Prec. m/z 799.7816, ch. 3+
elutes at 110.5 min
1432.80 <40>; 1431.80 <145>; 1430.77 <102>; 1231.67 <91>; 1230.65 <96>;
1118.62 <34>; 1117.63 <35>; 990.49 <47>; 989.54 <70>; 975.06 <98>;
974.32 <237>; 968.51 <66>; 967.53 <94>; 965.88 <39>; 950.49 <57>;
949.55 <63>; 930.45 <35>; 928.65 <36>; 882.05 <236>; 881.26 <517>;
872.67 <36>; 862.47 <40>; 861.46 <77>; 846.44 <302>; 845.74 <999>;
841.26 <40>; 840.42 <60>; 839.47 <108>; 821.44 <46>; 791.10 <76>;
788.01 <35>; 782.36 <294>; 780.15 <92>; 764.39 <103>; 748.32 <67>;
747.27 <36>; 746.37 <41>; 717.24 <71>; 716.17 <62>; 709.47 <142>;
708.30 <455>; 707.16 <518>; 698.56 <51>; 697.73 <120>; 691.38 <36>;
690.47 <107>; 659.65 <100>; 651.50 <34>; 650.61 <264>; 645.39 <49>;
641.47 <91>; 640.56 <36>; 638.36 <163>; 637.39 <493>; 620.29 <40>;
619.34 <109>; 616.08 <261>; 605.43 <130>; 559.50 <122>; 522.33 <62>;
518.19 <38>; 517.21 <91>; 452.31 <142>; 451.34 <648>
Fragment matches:
451.34,y1 +K[TMTpro]
522.33,y2 +A
637.39,y3 +N[Deamidated]
839.47,y5 +MA
967.53,y6 +Q
748.32,b4
861.46,b5 +L
989.54,b6 +Q
1117.63,b7 +Q
559.50,b7 2+
1230.65,b8 +L
616.08,b8 2+
659.65,b9 2+ +S
1430.77,b10 +I
780.15,b11 2+ +Q
845.74,b12 2+ +M
881.26,b13 2+ +A
619.34,y3-H2O
690.47,y4-H2O
821.44,y5-H2O
949.55,y6-H2O
517.21,b2-NH3
650.61,b9-H2O 2+
707.16,b10-H2O 2+
974.32,b15 2+ or y15-H2O 2+
452.31,y1 isotope
518.19,b2-NH3 isotope
620.29,y3-H2O isotope
638.36,y3 isotope
840.42,y5 isotope
862.47,b5 isotope
968.51,y6 isotope
990.49,b6 isotope
1231.67,b8 isotope
Proposed peptides: {"[TMTpro]-QTDVLQQLSIQMAN[Deamidated]AK[TMTpro]": "98%"}
Modifications: a TMTpro tag on the N-terminus, deamidation on N14 and a TMTpro tag on K16; Elemental formula: C91[13C]14H179N23[15N]4O33S; Bonds covered: 12 of 15; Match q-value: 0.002; Measured neutral mass: 2396.323 Da

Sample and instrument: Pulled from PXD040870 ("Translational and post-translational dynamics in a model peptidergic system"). The origin of the sample is Rattus norvegicus. Sample conditions: strain: Sprague Dawley; material: supraoptic nucleus (neuronal cell bodies); group: treatments mixed within TMT plex: control and 48 h water deprivation; fraction: 12. Digestion of the proteins employed trypsin. Acquired on Orbitrap Fusion Lumos with CID. Fragments were measured at unit resolution, so match them within 0.5 m/z.